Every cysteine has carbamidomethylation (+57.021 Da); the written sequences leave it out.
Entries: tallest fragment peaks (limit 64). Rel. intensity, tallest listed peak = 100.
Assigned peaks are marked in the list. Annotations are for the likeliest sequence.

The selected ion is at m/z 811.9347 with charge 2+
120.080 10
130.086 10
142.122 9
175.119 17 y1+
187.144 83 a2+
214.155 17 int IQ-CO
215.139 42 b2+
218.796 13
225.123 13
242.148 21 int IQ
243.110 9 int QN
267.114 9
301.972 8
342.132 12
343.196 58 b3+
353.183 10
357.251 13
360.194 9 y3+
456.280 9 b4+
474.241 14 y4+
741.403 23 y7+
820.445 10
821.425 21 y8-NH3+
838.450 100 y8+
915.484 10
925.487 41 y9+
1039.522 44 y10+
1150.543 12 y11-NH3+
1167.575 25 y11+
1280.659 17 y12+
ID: TIQLQNSPPGINNAR
Reliability: 0.99
Modifications: none
Formula: C68H115N23O23
Calculated mass: 1621.8536 Da
Precursor mass error: +0.8 ppm
Share of listed intensity explained: 82%
Bond coverage: 10 of 14
Taxon: Proteus mirabilis
Neutral mass: 1621.855 Da
Order taken from the database: T1-I2, P9-I11, N13-A14

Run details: The study covers Candida albicans and Proteus mirabilis HI4320. Enzymatic digestion was performed using trypsin. Recorded on Q Exactive HF.